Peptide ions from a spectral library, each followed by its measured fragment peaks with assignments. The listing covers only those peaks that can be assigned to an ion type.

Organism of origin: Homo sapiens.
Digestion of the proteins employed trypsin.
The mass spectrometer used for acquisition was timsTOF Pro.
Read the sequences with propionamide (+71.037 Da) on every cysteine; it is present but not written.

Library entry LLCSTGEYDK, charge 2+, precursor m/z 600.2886
425.204|19 [y3] 487.200|15 [y8^2] 611.268|28 [y5] 694.298|8 [y6-H2O] 712.313|18 [y6]
799.346|69 [y7] 973.392|100 [y8] 1086.476|17 [y9]
Probability: 0.99

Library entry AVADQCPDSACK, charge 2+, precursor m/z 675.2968
315.129|6 [int ADQ] 357.180|9 [b4] 418.141|10 [int DQC] 479.229|10 [y4] 485.232|14 [b5]
488.200|8 [y8-H2O^2] 554.723|6 [y9^2] 590.236|13 [y10^2] 631.286|15 [a6] 659.283|4 [b6]
691.310|100 [y6] 865.350|9 [y7] 976.383|14 [y8-NH3] 1108.435|18 [y9] 1179.468|17 [y10]
Probability: 0.99